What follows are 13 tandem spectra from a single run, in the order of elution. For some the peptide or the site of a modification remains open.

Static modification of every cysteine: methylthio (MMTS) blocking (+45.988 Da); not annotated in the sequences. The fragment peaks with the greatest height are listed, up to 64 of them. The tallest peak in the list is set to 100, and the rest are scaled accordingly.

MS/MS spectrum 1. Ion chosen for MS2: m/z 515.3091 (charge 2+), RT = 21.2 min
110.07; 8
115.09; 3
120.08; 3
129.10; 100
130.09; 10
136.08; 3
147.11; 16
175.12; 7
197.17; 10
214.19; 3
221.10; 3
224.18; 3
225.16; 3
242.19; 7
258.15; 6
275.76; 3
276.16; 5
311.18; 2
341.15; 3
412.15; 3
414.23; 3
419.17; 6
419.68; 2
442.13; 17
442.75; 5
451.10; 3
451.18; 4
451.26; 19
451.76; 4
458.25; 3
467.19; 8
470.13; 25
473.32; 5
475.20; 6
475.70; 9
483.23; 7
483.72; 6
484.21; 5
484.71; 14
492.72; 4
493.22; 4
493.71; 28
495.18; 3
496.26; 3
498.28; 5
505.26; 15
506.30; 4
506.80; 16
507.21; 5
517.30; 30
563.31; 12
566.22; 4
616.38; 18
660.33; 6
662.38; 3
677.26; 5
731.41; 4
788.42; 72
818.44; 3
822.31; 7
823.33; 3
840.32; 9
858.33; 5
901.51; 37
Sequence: KIGDALREK
Probability correct: 0.95
Explained peaks:
y(1)-18	129.10
y(1)-17	130.09
y(1)	147.11
a(2)	214.19
b(2)-18	224.18
b(2)-17	225.16
b(2)	242.19
y(2)-18	258.15
y(2)	276.16
b(4)	414.23
y(8)-17^2+	442.75
y(8)^2+	451.26
p-18^2+	506.30
p-17^2+	506.80
y(5)	616.38
y(6)	731.41
y(7)	788.42
y(8)	901.51

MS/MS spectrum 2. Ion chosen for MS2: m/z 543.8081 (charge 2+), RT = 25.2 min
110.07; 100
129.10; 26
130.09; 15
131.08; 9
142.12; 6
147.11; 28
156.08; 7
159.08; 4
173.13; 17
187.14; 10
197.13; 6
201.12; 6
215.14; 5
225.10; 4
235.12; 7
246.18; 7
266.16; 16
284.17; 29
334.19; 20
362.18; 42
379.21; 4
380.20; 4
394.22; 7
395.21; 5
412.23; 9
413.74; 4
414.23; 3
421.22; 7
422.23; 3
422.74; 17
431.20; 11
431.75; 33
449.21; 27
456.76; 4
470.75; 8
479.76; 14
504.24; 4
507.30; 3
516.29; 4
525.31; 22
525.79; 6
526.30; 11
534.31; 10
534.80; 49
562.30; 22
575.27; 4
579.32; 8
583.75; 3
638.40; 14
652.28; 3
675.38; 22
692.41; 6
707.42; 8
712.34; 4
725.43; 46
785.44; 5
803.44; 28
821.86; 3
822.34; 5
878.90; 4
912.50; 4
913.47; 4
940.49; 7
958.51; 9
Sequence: unassigned

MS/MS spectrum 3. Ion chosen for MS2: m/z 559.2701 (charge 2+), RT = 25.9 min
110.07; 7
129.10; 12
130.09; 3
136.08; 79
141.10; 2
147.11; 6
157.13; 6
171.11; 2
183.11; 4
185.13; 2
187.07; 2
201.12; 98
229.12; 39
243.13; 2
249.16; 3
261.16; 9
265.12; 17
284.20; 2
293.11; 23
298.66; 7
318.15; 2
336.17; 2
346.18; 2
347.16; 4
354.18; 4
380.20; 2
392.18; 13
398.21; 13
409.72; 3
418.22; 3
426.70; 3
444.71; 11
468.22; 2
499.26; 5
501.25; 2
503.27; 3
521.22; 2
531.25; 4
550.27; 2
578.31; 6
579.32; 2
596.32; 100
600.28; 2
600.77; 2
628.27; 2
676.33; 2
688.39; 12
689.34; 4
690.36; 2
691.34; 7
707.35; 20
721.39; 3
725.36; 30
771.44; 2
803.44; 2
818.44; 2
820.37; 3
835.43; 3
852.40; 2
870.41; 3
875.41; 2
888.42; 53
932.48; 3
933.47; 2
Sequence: DLYEPTHGGK picked at isotope +1
Probability correct: 0.90
Explained peaks:
imm. H	110.07
y(1)-18	129.10
y(1)-17	130.09
imm. Y	136.08
y(1)	147.11
a(2)	201.12
b(2)	229.12
y(3)	261.16
internal-YE-28	265.12
internal-YE	293.11
y(6)^2+	298.66
internal-PTH	336.17
y(7)-18^2+	354.18
y(4)-18	380.20
b(3)	392.18
y(4)	398.21
y(8)^2+	444.71
y(5)	499.26
y(9)^2+	501.25
b(4)	521.22
y(6)-18	578.31
y(6)	596.32
y(7)-18	707.35
y(7)	725.36
y(8)-18	870.41
y(8)	888.42

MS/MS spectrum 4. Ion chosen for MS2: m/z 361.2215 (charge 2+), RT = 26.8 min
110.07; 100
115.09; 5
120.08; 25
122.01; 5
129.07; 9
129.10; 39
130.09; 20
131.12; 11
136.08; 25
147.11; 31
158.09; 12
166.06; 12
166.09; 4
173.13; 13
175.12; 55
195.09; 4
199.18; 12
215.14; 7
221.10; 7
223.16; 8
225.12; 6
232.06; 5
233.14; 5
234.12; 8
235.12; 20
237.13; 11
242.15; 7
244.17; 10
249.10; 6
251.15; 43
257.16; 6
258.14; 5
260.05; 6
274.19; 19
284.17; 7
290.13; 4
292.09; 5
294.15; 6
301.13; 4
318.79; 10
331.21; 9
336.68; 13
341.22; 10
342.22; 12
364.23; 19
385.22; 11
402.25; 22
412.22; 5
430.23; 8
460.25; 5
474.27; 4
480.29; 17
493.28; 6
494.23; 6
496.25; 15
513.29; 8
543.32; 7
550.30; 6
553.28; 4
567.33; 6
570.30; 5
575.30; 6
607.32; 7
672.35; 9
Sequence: GIAVHPK
Probability correct: 0.40
Next best: anything else (confidence 0.60)
Explained peaks:
imm. H	110.07
y(1)-18	129.10
y(1)-17	130.09
y(1)	147.11
b(3)	242.15
y(2)	244.17
b(4)	341.22
y(4)	480.29

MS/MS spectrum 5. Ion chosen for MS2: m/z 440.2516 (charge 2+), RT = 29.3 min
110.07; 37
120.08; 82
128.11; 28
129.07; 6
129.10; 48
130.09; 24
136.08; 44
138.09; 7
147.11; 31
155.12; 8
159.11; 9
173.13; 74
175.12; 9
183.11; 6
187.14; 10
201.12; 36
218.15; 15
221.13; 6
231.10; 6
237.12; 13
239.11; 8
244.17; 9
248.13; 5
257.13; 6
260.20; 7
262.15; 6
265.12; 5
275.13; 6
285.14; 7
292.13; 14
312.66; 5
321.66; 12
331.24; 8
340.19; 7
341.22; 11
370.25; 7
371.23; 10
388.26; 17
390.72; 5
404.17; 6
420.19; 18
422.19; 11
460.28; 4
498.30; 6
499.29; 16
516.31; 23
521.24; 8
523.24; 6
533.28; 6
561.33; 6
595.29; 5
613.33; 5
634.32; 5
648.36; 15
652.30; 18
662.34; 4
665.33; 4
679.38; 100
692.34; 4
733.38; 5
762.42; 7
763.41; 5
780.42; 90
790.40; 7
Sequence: VTYQQLK
Probability correct: 0.98
Explained peaks:
y(1)-18	129.10
y(1)-17	130.09
imm. Y	136.08
y(1)	147.11
a(2)	173.13
b(2)-18	183.11
b(2)	201.12
internal-TY-28	237.12
internal-QQ	257.13
y(2)	260.20
internal-TY	265.12
internal-YQ	292.13
y(5)^2+	340.19
y(3)-17	371.23
y(3)	388.26
y(6)^2+	390.72
internal-YQQ	420.19
y(4)-18	498.30
y(4)-17	499.29
y(4)	516.31
internal-TYQQ	521.24
internal-YQQL	533.28
y(5)	679.38
y(6)-18	762.42
y(6)	780.42

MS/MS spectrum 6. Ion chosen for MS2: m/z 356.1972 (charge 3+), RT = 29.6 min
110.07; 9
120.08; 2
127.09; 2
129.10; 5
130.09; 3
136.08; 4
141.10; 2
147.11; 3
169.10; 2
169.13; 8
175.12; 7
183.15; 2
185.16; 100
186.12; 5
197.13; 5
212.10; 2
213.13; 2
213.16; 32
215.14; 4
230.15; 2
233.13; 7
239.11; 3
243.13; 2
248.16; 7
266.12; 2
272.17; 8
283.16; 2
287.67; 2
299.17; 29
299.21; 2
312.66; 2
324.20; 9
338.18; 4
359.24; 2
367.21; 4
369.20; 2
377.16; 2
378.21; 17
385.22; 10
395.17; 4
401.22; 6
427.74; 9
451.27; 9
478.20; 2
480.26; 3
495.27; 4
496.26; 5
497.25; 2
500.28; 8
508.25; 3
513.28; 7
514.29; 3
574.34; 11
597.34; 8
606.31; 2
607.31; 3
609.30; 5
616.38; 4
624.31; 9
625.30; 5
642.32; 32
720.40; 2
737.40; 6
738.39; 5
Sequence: RIDQELHR
Probability correct: 0.55
Next best: anything else (confidence 0.45)
Explained peaks:
imm. H	110.07
b(2)-17^2+	127.09
y(1)	175.12
y(3)^2+	213.13
b(5)-18^2+	312.66
b(3)-18	367.21
b(6)-18^2+	369.20
b(6)^2+	378.21
b(3)	385.22
b(4)-18	495.27
internal-QELH	508.25
b(4)	513.28
b(5)-18	624.31
b(5)	642.32
b(6)-18	737.40

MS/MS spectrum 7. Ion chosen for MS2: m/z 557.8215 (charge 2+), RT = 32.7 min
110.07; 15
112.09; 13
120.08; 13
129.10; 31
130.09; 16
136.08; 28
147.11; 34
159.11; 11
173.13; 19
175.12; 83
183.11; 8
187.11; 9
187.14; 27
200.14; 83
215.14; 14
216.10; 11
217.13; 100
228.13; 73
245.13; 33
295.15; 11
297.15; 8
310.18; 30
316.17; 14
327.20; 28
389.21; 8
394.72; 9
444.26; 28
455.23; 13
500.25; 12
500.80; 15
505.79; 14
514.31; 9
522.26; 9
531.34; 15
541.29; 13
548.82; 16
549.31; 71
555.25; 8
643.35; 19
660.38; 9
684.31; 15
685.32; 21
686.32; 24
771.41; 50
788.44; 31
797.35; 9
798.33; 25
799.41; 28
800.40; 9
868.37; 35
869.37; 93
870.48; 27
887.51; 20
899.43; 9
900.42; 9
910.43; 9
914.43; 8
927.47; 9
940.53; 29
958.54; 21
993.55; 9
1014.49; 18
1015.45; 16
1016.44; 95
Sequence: NLVQESLRR
Probability correct: 0.90
Explained peaks:
imm. R-17	112.09
y(1)	175.12
a(2)	200.14
b(2)	228.13
b(3)-17	310.18
b(3)	327.20
y(6)^2+	394.72
y(7)^2+	444.26
y(8)^2+	500.80
y(4)-17	514.31
y(4)	531.34
p-17^2+	549.31
y(5)-17	643.35
y(5)	660.38
y(6)-17	771.41
y(6)	788.44
y(7)-17	870.48
y(7)	887.51
b(8)	940.53

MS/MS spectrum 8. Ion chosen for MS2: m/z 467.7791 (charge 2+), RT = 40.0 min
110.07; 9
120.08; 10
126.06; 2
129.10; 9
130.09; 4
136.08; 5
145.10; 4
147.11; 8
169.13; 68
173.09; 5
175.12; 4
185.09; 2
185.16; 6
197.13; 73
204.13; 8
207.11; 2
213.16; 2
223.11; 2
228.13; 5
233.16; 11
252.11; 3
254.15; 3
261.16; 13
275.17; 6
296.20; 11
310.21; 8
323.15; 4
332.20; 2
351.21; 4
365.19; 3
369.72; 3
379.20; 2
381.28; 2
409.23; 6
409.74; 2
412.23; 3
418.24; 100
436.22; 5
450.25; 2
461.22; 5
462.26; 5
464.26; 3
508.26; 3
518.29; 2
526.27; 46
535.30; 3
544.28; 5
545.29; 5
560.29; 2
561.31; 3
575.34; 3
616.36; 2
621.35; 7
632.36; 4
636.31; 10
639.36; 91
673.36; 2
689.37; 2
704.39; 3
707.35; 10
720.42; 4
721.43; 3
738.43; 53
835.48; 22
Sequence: KLRDFAGK
Probability correct: 0.20
Next best: VPIGGLNHK (confidence 0.10); anything else (confidence 0.70)
More than one peptide fits the precursor and some of the fragments.
Explained peaks (top candidate):
imm. F	120.08
y(1)-18	129.10
y(1)-17	130.09
y(1)	147.11
y(2)	204.13
y(3)	275.17

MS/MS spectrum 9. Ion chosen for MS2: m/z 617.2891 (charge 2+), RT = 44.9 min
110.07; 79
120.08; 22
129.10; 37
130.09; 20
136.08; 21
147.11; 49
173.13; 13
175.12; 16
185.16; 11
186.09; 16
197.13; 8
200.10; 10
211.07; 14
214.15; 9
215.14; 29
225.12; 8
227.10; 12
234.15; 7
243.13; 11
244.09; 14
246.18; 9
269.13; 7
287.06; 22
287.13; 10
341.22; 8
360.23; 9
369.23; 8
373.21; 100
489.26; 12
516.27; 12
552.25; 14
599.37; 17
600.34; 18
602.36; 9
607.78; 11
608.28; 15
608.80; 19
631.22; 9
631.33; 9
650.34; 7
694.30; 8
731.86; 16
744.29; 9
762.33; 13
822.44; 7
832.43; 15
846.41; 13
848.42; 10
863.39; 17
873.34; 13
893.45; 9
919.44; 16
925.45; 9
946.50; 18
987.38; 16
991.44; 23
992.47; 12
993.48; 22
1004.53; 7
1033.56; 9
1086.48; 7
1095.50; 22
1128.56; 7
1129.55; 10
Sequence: HCNMVLENVK picked at isotope +1
Probability correct: 0.90
Explained peaks:
imm. H	110.07
y(1)-18	129.10
y(1)-17	130.09
y(1)	147.11
y(2)	246.18
b(2)	287.06
y(3)	360.23
y(4)	489.26
y(5)	602.36
p-18^2+	607.78
p-17^2+	608.28
b(5)	631.22
b(6)	744.29
b(7)	873.34
y(8)	946.50
b(8)	987.38
y(9)	1095.50

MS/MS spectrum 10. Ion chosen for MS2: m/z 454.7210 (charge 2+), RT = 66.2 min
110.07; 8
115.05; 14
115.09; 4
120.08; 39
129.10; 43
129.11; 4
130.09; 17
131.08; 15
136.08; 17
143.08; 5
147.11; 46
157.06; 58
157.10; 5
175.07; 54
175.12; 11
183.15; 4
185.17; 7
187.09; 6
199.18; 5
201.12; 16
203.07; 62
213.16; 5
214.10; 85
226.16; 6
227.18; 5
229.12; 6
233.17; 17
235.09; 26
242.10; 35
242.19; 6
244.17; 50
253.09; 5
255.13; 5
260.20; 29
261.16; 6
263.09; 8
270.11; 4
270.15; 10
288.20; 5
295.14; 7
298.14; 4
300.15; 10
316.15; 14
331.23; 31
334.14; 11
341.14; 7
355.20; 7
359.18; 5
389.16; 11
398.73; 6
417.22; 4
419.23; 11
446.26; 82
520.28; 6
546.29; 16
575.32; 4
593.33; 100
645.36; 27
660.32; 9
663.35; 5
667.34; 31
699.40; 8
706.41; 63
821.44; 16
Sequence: DSAYVEPK
Probability correct: 0.40
Next best: DFAEDLAK (confidence 0.10); anything else (confidence 0.50)
More than one peptide fits the precursor and some of the fragments.
Explained peaks (top candidate):
y(1)-18	129.10
y(1)-17	130.09
imm. Y	136.08
y(1)	147.11
a(2)	175.07
b(2)	203.07
y(2)-18	226.16
y(2)	244.17
y(3)-18	355.20

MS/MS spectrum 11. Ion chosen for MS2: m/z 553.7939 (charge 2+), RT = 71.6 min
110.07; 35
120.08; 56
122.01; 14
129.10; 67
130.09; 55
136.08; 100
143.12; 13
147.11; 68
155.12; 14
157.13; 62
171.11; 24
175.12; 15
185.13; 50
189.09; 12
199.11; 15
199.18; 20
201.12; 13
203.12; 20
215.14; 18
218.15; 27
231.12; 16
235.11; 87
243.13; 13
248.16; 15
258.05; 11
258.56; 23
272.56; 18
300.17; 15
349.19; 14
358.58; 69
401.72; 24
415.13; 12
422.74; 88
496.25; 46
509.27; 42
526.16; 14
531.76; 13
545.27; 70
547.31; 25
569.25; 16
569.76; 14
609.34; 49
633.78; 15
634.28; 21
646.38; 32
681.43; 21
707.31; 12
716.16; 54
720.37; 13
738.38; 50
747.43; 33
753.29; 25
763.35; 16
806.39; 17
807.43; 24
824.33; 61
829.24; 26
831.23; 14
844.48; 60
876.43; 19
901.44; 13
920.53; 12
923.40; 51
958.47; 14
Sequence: DFPTVGLETK
Probability correct: 0.90
Explained peaks:
imm. F	120.08
y(1)-18	129.10
y(1)-17	130.09
y(1)	147.11
a(2)	235.11
y(2)	248.16
y(8)^2+	422.74
y(5)	547.31
y(6)	646.38
y(7)	747.43
y(8)	844.48
Another precursor seems to contribute: CGYELFSSR (2+, m/z 554.23): y(1) 175.12, y(3) 349.19, y(4) 496.25, y(5) 609.34, y(6) 738.38, y(7) 901.44, y(8) 958.47

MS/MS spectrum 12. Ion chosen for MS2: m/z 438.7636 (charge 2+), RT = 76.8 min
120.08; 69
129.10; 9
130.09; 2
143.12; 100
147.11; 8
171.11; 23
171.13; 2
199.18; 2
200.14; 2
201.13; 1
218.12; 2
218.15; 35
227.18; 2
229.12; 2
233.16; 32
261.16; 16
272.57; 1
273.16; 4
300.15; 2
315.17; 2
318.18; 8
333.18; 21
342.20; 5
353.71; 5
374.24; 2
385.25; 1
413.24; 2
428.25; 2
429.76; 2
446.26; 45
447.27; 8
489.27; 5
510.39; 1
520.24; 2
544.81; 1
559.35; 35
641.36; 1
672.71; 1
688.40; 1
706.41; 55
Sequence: GLFIIDAK
Probability correct: 0.95
Explained peaks:
imm. F	120.08
y(1)-18	129.10
y(1)-17	130.09
a(2)	143.12
y(1)	147.11
b(2)	171.11
internal-II-28	199.18
y(2)-18	200.14
y(2)-17	201.13
y(2)	218.15
internal-II	227.18
internal-ID	229.12
internal-LF-28	233.16
internal-LF	261.16
internal-IDA	300.15
y(3)-18	315.17
b(3)	318.18
y(3)	333.18
internal-IID	342.20
y(6)^2+	353.71
internal-LFI	374.24
y(4)-18	428.25
p-18^2+	429.76
y(4)	446.26
internal-FIID	489.27
y(5)	559.35
b(6)-18	641.36
y(6)-18	688.40
y(6)	706.41

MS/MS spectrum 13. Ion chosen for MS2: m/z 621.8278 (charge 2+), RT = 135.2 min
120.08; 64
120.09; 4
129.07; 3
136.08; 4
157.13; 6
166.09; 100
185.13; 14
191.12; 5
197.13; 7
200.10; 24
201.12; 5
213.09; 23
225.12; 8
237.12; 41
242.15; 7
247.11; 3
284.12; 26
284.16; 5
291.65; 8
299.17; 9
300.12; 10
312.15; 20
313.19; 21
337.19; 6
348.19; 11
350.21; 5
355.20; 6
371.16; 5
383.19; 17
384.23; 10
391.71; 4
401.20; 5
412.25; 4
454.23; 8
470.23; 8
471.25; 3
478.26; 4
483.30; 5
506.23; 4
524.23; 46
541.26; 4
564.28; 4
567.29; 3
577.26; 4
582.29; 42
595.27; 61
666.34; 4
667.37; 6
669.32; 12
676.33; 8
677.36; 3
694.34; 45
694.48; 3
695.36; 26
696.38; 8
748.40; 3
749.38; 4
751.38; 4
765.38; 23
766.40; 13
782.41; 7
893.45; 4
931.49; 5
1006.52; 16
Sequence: ALAGVHGLSICR
Probability correct: 0.30
Next best: anything else (confidence 0.70)
Explained peaks:
a(2)	157.13
b(2)	185.13
b(4)	313.19
b(5)	412.25
y(4)-18	506.23
y(4)	524.23
y(6)-18	676.33
y(6)	694.34

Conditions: Source organism: Rattus norvegicus. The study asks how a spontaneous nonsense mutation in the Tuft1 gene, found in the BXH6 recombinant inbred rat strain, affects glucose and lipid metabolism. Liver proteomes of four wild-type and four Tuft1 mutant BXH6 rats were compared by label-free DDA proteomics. Experimental condition: strain: BXH6 recombinant inbred; material: liver; genotype: wild type. For digestion, trypsin was used. The spectra come from Orbitrap Exploris 480, and fragmentation was by HCD.